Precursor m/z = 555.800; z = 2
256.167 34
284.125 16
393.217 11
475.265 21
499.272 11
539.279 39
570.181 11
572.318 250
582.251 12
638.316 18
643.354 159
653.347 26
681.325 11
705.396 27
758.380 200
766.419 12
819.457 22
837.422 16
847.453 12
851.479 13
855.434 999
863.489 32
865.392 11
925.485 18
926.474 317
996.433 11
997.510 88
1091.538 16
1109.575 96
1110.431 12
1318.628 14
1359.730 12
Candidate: IAAPDAPSVNR
Probability correct: 99%
Chemical formula: C47H79N15O16
Bond coverage: 7 of 10
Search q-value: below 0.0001
Order not fixed by the main ion series: S8-R11
Ion assignments:
256.167 34 b3
284.125 16 int. APD
393.217 11 ?
475.265 21 y4
499.272 11 ?
539.279 39 b6
570.181 11 ?
572.318 250 y5
582.251 12 ?
638.316 18 ?
643.354 159 y6
653.347 26 ?
681.325 11 ?
705.396 27 ?
758.380 200 y7
766.419 12 ?
819.457 22 ?
837.422 16 y8-18
847.453 12 ?
851.479 13 ?
855.434 999 y8
863.489 32 ?
865.392 11 ?
925.485 18 ?
926.474 317 y9
996.433 11 ?
997.510 88 y10
1091.538 16 ?
1109.575 96 ?
1110.431 12 ?
1318.628 14 ?
1359.730 12 ?

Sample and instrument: Sample organism: Phytophthora nicotianae. Recorded for this sample: material: zoospore flagella membrane fraction; time: zoospore stage; medium: V8 liquid medium, then 2% water agar for 7 days, zoospores released in water; extract: membrane-enriched (Mem-PER), SDS-PAGE gel band in-gel tryptic digest. Proteolysis: trypsin. What were the spectra measured on? timsTOF Pro.